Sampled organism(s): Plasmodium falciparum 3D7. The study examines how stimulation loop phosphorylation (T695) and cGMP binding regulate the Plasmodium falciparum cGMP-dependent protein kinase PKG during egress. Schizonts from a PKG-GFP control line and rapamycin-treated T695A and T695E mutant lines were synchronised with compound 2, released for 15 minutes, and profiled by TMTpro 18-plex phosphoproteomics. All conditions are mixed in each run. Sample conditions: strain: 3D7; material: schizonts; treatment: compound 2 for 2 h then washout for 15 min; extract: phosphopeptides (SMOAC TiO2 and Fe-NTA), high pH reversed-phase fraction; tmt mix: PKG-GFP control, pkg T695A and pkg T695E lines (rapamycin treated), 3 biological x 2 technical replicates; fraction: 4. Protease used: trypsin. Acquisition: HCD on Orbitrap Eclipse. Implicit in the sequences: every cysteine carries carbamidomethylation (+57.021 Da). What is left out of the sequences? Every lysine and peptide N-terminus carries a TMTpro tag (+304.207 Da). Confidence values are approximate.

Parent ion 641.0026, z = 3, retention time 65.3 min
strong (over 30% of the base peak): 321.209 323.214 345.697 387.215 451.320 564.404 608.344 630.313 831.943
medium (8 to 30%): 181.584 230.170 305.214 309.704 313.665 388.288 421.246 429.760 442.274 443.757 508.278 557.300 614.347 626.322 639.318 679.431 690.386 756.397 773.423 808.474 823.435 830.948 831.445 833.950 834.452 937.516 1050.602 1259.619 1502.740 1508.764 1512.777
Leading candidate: RNDT(ph)LEEDLK (confidence 99%)
Modified residues: phosphorylation on T4 | Elemental formula: C66[13C]14H136N17[15N]4O30P | Theoretical neutral mass: 1919.9851 Da | Precursor error: +0.5 ppm | Share of listed intensity explained: 58% | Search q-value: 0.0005 | Taxon: Plasmodium falciparum
Annotation: cleaved tag = 305.21; b3 2+ = 345.70; b4-H3PO4 2+ = 387.22; b5-H3PO4 2+ = 443.76; y1 = 451.32; b6-H3PO4 2+ = 508.28; y2 = 564.40; parent-H3PO4 3+ = 608.34; b8-H3PO4 2+ = 630.31; y3 = 679.43; b3 = 690.39; b4-H3PO4 = 773.42; y4 = 808.47; y5 = 937.52; y6 = 1050.60; b8-H3PO4 = 1259.62